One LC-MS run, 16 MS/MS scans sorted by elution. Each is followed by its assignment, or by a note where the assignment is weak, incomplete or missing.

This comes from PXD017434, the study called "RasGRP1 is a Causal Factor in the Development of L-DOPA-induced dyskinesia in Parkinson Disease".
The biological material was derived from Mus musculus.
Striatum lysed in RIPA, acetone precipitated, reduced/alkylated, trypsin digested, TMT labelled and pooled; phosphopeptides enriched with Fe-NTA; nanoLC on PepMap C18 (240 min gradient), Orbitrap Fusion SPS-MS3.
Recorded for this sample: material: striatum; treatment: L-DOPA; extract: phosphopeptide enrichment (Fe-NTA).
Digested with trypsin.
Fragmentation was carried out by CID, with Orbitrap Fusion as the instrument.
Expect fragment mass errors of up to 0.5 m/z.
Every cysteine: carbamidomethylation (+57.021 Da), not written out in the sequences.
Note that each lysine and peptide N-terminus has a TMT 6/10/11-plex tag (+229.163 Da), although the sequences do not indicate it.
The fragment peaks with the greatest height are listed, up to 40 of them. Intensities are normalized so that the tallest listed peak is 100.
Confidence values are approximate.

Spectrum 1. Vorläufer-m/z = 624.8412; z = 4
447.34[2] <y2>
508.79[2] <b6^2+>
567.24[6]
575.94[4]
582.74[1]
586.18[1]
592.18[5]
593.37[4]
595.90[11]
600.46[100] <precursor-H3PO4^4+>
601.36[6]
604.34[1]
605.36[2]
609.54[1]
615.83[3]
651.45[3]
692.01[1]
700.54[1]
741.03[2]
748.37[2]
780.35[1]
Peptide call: SSPASKPGSTPSRPSS(+79.97)AK
Probability correct: 0.25
Alternatives: SSPASKPGSTPSRPS(+79.97)SAK - 0.20; SSPASKPGST(+79.97)PSRPSSAK - 0.20; SSPASKPGSTPS(+79.97)RPSSAK - 0.10
These differ only in where the modification sits.

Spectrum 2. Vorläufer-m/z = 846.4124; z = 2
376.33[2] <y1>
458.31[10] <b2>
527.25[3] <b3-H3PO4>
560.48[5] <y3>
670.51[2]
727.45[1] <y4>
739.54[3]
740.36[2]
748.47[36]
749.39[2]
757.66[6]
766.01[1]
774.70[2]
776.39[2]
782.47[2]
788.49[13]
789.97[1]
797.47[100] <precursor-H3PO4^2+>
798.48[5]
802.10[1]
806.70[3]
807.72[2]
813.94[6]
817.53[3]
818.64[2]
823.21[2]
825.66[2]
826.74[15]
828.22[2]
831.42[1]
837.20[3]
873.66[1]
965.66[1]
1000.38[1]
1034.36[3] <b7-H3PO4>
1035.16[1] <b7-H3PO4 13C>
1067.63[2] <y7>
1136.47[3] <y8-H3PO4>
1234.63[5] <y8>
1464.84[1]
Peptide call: LDS(+79.97)PSRS(+79.97)PSK
Probability correct: 0.95
Mods: phosphorylation on S3 and phosphorylation on S7 | Precursor mass error: +0.3 ppm

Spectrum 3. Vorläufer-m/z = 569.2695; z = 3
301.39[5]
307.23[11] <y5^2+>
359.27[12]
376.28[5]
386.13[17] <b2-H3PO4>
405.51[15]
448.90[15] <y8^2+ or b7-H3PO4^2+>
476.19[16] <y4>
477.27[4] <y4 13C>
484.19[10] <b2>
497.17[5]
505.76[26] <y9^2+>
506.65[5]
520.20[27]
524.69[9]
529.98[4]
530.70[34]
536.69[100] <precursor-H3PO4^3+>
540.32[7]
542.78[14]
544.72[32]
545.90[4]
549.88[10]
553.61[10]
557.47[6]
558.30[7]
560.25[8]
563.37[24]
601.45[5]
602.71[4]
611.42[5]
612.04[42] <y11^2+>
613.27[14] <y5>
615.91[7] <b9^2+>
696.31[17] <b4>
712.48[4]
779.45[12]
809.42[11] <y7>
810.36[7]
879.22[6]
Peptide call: SS(+79.97)PDNSPVHGMLR
Probability correct: 0.90
Alternatives: S(+79.97)SPDNSPVHGMLR - 0.10
These differ only in where the modification sits.
Mods: phosphorylation on S2 | Precursor mass error: +0.5 ppm

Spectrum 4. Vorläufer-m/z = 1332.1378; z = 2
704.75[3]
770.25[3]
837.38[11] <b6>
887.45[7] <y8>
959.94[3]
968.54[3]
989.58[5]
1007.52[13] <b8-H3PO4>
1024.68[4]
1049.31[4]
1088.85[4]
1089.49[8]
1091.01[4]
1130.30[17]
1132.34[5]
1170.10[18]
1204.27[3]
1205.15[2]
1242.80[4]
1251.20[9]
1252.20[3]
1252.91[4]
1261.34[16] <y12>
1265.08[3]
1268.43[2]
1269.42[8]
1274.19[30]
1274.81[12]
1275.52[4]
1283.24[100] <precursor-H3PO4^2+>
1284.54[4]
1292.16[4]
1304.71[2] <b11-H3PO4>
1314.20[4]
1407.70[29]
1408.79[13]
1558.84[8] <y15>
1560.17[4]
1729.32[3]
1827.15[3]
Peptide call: NHPGSDTS(+79.97)PEAEASSGGGGVALK
Probability correct: 0.55

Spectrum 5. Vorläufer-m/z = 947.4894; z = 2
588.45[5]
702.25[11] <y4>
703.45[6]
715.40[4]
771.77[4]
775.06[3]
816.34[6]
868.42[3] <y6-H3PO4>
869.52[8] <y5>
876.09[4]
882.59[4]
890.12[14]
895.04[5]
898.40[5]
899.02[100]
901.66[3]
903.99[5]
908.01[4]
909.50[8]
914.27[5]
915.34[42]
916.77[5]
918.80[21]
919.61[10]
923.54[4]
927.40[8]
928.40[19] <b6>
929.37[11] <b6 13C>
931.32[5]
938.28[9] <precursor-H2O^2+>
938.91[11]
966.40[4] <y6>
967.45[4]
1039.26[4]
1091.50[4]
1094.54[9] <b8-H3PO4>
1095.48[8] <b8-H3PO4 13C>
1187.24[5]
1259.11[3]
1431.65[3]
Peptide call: QNDVEIPS(+79.97)PTQK
Probability correct: 0.80
Alternatives: QNDVEIPSPT(+79.97)QK - 0.10
These differ only in where the modification sits.

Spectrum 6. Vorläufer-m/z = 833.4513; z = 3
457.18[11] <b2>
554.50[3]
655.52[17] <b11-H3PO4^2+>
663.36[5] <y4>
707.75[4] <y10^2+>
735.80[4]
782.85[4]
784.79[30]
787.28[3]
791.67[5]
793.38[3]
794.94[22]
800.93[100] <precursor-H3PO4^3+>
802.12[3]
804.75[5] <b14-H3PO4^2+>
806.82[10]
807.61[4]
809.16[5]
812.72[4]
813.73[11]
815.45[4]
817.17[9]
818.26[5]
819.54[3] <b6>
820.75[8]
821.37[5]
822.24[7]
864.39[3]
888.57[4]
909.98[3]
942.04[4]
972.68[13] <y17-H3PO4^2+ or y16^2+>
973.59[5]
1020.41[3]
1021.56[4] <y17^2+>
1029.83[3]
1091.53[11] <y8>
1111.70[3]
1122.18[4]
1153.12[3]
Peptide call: LNPPPAPPARS(+79.97)PTTELSSK
Probability correct: 0.90
Mods: phosphorylation on S11 | Precursor mass error: -1.1 ppm

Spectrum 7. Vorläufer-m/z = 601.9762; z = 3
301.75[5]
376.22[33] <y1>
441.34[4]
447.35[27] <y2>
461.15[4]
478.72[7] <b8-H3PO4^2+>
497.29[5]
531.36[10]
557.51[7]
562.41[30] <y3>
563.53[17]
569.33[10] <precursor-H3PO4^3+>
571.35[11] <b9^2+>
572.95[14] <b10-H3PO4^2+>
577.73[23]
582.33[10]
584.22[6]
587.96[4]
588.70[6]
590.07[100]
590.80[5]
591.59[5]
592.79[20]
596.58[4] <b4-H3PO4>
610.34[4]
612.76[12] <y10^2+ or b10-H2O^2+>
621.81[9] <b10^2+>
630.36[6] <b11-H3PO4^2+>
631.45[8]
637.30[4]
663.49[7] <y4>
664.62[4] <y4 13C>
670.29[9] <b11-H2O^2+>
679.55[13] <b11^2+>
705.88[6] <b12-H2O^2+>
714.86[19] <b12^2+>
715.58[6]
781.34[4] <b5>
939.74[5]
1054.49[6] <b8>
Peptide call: ALS(+79.97)LSSADSTDAK
Probability correct: 0.55
Alternatives: ALSLS(+79.97)SADSTDAK - 0.35; ALSLSS(+79.97)ADSTDAK - 0.10
These differ only in where the modification sits.

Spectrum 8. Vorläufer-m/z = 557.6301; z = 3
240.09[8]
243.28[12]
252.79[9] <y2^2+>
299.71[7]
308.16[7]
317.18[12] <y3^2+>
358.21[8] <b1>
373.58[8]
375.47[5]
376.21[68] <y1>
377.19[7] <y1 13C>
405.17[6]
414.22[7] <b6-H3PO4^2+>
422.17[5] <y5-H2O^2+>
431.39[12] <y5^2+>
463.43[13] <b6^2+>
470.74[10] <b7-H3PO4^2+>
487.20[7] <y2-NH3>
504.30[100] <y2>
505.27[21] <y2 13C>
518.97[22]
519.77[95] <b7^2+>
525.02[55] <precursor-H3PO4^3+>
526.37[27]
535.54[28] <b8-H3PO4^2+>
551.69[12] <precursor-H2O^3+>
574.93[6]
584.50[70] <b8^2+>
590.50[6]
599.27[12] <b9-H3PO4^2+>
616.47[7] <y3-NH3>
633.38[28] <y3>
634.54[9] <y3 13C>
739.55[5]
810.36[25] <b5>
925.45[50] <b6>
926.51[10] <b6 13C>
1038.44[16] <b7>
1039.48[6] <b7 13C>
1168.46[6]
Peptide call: QTS(+79.97)LADLEQK
Probability correct: 0.60
Alternatives: QT(+79.97)SLADLEQK - 0.40
These differ only in where the modification sits.

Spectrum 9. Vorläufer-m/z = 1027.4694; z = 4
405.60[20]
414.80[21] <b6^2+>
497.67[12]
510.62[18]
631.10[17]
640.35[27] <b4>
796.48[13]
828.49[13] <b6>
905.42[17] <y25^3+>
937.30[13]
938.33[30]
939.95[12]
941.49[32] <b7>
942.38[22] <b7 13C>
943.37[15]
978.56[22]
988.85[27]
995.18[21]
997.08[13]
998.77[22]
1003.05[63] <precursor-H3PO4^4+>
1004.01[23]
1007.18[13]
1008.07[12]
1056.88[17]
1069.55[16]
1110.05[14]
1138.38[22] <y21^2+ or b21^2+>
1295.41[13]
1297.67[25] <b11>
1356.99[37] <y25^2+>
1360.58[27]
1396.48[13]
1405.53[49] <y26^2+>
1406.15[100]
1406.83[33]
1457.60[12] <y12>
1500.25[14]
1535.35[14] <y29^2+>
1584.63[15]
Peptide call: GEHSSTLPASTPSYTSGTSPTSLSSLEEDSDSS(+79.97)PSRR
Probability correct: 0.20
Alternatives: GEHSSTLPASTPSYTSGTS(+79.97)PTSLSSLEEDSDSSPSRR - 0.10; GEHSSTLPASTPSYTSGTSPTSLSSLEEDSDSSPS(+79.97)RR - 0.10; GEHSSTLPASTPSYTSGTSPTSLSSLEEDSDS(+79.97)SPSRR - 0.05
These differ only in where the modification sits.

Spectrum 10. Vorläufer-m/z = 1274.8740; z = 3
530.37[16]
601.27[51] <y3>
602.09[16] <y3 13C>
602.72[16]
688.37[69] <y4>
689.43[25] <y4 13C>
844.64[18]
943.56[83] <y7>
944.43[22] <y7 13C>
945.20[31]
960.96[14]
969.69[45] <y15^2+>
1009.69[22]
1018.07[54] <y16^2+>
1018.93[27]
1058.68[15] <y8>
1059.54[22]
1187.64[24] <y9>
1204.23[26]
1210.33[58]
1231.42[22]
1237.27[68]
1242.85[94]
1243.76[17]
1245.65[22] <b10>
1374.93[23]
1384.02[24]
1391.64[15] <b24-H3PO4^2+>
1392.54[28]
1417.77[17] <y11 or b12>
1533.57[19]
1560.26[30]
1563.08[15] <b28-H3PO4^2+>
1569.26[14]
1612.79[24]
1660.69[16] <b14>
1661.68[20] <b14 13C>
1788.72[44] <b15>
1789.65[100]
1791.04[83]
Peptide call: ELVGDTGSQEGDNEQPS(+79.97)GS(+79.97)ETEEDPSASPQK
Probability correct: 0.40
Alternatives: ELVGDTGSQEGDNEQPSGS(+79.97)ET(+79.97)EEDPSASPQK - 0.25; ELVGDTGSQEGDNEQPS(+79.97)GSET(+79.97)EEDPSASPQK - 0.25
These differ only in where the modification sits.

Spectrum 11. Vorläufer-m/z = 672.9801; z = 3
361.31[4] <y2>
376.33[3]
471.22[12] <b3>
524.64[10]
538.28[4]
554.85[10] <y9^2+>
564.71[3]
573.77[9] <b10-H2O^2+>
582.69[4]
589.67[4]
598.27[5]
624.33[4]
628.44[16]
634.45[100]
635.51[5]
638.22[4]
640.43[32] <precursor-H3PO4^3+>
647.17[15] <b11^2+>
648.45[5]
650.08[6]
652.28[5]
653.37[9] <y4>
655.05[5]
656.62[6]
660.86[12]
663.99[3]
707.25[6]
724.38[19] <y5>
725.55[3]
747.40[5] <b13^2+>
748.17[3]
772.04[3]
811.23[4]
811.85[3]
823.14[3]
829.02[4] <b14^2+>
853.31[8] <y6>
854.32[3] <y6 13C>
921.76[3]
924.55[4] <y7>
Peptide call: VAAPSSS(+79.97)PSAEAEYWR
Probability correct: 0.85
Alternatives: VAAPSS(+79.97)SPSAEAEYWR - 0.05; VAAPSSSPS(+79.97)AEAEYWR - 0.05
These differ only in where the modification sits.
Mods: phosphorylation on S7 | Precursor mass error: -0.4 ppm

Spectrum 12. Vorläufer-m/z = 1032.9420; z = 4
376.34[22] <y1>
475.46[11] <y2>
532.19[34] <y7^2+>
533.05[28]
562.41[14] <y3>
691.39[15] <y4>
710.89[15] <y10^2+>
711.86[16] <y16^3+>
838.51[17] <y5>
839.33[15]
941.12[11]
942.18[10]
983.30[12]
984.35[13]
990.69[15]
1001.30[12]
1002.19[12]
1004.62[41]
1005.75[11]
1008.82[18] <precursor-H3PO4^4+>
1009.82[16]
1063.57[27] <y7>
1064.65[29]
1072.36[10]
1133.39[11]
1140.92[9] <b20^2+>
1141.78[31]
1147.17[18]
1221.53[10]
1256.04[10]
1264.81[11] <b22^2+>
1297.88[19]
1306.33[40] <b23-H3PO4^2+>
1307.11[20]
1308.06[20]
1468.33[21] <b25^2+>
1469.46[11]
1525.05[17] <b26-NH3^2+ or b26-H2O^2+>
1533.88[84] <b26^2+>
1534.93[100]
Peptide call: GPSSQEDESGGLEDS(+79.97)PDRGACST(+79.97)PEMPQFESVK
Probability correct: 0.25
Alternatives: GPSSQEDESGGLEDS(+79.97)PDRGACS(+79.97)TPEMPQFESVK - 0.10; GPS(+79.97)SQEDESGGLEDSPDRGACST(+79.97)PEMPQFESVK - 0.10; GPSS(+79.97)QEDESGGLEDSPDRGACST(+79.97)PEMPQFESVK - 0.10
These differ only in where the modification sits.

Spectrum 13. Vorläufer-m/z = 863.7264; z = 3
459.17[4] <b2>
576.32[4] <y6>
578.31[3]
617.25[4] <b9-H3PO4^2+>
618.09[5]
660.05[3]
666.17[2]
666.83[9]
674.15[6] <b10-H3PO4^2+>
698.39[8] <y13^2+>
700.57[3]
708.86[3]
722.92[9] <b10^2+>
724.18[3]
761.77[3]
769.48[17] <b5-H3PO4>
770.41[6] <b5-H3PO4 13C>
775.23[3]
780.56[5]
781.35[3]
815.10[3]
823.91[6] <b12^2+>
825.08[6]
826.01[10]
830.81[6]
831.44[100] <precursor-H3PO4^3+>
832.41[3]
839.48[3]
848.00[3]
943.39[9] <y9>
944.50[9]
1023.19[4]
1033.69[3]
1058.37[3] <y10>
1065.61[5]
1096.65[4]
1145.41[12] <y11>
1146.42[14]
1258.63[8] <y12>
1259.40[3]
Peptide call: NDLQS(+79.97)PTEHISDYGFGGVMGR
Probability correct: 0.85
Alternatives: NDLQSPT(+79.97)EHISDYGFGGVMGR - 0.15
These differ only in where the modification sits.
Mods: phosphorylation on S5 | Precursor mass error: +0.2 ppm

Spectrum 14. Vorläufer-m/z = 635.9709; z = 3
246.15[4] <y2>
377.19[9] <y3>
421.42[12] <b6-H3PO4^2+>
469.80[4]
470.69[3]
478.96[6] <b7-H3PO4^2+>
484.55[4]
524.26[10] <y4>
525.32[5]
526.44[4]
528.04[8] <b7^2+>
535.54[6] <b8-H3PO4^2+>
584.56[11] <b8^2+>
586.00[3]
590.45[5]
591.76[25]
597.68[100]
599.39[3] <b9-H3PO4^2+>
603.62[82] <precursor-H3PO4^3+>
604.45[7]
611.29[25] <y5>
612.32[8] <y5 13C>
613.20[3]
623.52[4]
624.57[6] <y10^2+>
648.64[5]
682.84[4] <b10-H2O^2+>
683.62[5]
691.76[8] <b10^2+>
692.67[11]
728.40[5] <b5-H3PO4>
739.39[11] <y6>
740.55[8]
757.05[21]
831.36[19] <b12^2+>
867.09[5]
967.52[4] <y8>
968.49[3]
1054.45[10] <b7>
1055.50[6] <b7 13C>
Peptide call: DLNSS(+79.97)IDLQSFMAR
Probability correct: 0.60
Alternatives: DLNS(+79.97)SIDLQSFMAR - 0.40
These differ only in where the modification sits.

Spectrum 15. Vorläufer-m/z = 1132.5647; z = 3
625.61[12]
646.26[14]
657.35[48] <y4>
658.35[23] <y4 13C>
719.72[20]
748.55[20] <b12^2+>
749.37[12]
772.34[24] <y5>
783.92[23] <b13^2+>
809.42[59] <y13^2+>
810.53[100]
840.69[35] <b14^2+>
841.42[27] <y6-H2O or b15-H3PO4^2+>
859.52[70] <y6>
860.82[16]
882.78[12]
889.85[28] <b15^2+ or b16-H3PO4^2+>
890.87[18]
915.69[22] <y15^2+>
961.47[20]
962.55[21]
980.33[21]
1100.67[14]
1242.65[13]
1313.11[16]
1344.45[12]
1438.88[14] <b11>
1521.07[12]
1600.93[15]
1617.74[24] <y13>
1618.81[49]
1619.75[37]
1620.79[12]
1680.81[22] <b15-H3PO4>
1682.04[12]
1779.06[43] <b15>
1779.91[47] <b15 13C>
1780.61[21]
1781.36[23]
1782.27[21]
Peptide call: QVS(+79.97)VTNDGSQLGALVPSECGDLSDPALK
Probability correct: 0.40
Alternatives: QVSVTNDGS(+79.97)QLGALVPSECGDLSDPALK - 0.25; QVSVT(+79.97)NDGSQLGALVPSECGDLSDPALK - 0.20
These differ only in where the modification sits.

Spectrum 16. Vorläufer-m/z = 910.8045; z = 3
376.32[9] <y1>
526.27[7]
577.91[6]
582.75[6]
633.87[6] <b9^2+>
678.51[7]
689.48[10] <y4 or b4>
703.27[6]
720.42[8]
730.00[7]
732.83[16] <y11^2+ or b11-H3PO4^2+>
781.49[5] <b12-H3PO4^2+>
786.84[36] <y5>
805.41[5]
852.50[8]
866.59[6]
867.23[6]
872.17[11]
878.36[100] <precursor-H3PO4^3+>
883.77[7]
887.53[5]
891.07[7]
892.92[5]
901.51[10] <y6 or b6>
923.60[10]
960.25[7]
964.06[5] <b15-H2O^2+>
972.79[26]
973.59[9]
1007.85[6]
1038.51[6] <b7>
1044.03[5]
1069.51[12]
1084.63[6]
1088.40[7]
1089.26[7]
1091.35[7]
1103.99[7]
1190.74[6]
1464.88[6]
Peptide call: DTQDIVHDLES(+79.97)PGIDPSIIK
Probability correct: 0.80
Alternatives: DT(+79.97)QDIVHDLESPGIDPSIIK - 0.05
These differ only in where the modification sits.